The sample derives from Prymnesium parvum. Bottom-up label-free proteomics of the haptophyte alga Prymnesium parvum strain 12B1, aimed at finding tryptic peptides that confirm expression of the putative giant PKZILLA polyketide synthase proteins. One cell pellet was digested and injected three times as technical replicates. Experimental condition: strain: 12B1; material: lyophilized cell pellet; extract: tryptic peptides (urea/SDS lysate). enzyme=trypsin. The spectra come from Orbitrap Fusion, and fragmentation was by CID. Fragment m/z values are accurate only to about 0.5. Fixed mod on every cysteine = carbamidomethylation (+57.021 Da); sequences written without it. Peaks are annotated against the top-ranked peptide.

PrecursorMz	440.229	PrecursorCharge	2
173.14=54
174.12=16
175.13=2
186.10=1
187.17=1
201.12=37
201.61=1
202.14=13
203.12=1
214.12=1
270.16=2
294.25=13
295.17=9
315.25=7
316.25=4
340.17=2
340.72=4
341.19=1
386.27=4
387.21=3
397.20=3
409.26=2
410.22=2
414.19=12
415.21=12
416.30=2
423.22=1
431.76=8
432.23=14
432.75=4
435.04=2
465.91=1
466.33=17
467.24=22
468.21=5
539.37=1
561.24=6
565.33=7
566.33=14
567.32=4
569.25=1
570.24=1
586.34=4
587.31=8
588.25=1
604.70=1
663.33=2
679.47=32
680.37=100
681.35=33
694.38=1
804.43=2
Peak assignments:
y2	294.25
y3	409.26
y4	466.33
y5	565.33
y6	679.47
b2	201.12
b3	315.25
b4	414.19
b6	586.34
b4-NH3	397.20
a2	173.14
a4	386.27
Interpretation: SLNVGDFK (prob. 0.99)
Mods: none
Chemical formula: C39H62N10O13
Bonds covered: 5 of 7
Protein's organism: Prymnesium parvum
Precursor neutral mass: 878.443 Da
Residues the ladder does not order: S1-L2, F7-K8